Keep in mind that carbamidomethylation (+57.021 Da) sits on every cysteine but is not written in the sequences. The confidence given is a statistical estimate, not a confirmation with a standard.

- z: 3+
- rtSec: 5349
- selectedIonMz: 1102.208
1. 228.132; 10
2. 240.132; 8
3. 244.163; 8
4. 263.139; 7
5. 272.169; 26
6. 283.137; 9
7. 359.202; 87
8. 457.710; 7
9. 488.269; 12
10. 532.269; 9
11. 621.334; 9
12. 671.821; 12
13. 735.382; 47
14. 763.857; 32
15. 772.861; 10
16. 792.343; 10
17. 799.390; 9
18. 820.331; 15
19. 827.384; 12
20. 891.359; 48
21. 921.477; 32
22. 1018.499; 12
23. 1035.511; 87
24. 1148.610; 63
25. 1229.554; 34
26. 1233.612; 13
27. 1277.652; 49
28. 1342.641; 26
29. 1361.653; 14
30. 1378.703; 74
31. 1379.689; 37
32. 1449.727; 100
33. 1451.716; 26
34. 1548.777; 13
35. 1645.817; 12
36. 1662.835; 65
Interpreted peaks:
y(2) 272.169
y(3) 359.202
y(5) 621.334
y(6) 735.382
y(8) 921.477
y(9) 1035.511
y(10) 1148.610
y(11) 1277.652
y(12) 1378.703
y(13) 1449.727
y(14) 1548.777
y(16) 1662.835
b(7) 820.331
b(8) 891.359
b(12) 1229.554
b(13) 1342.641
b(13)²⁺ 671.821
y(9)-NH3 1018.499
y(12)-NH3 1361.653
y(16)-NH3 1645.817
b(15)-NH3²⁺ 763.857
internal LN 228.132
internal YV 263.139
Likeliest peptide: AAEYM[Oxidation]THAPLGALNSVGGVATEINSVNYVSPR 99%
Monoisotopic mass: 3303.6194 Da; Share of listed intensity explained: 84%; Protein match: Photosystem II CP43 reaction center protein (psbC, G9FIC1); Species: Phaeocystis antarctica; Residues the ladder does not order: A1-H7, P9-A12, N14-V16, S25-V26, Y28-V29, P31-R32

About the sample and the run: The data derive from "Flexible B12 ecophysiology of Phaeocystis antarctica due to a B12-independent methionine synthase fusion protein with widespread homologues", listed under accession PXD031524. Sample origin: Phaeocystis antarctica. Enzyme used for proteolysis: trypsin. Spectra from Q Exactive.